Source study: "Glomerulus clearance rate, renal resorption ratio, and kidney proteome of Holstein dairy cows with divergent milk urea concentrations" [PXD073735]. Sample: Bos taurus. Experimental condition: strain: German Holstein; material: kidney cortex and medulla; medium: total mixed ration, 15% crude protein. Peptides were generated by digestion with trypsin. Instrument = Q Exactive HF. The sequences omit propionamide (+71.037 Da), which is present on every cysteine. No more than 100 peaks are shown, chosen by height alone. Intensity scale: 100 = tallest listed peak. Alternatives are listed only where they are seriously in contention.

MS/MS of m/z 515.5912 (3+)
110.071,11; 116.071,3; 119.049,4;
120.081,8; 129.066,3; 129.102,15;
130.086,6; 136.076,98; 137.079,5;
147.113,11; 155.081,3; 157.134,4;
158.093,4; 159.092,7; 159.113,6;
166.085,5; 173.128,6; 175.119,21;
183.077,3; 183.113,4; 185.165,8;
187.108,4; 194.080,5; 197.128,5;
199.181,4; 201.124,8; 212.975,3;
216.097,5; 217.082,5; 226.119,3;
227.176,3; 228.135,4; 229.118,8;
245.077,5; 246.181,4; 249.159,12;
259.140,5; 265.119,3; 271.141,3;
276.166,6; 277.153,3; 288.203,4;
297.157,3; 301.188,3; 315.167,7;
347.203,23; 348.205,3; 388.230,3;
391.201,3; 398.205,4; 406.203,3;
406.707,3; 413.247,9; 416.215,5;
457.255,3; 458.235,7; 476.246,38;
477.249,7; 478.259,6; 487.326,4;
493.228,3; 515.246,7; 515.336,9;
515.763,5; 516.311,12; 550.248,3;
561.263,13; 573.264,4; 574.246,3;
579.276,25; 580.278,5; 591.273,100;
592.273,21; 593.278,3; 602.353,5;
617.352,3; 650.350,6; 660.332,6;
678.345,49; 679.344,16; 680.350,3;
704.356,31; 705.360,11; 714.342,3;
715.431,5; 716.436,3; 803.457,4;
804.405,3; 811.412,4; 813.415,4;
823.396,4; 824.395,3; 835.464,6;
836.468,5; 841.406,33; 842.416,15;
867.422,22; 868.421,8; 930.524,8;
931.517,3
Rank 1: KGETYVYIDEATR [very high]
Modifications: none; Elemental formula: C68H105N17O24; Calculated mass: 1543.7518 Da; Precursor mass error: -0.0 ppm; Matched intensity: 71%; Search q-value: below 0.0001; Protein: Epiplakin 1 (EPPK1, A0A3Q1LMV9); Protein positions: 1761-1773; Taxon: Bos taurus; Measured neutral mass: 1543.752 Da
Peaks accounted for:
136.076  immonium Y
137.079  immonium Y iso1
158.093  y_1-NH3
175.119  y_1
201.124  internal ID-CO
217.082  internal DE-CO
229.118  internal ID
245.077  internal DE
249.159  internal YI-CO
259.140  y_2-NH3
265.119  internal TY
276.166  y_2
277.153  internal YI
297.157  b_3-H2O
315.167  b_3
347.203  y_3
348.205  y_3 iso1
398.205  b_4-H2O
416.215  b_4
458.235  y_4-H2O
476.246  y_4
477.249  y_4 iso1
493.228  internal ETYV
561.263  b_5-H2O
573.264  y_5-H2O
574.246  y_5-NH3
579.276  b_5
580.278  b_5 iso1
591.273  y_5
592.273  y_5 iso1
593.278  y_5 iso2
650.350  a_6
660.332  b_6-H2O
678.345  b_6
679.344  b_6 iso1
680.350  b_6 iso2
704.356  y_6
705.360  y_6 iso1
813.415  a_7
823.396  b_7-H2O
824.395  b_7-H2O iso1
841.406  b_7
842.416  b_7 iso1
867.422  y_7
868.421  y_7 iso1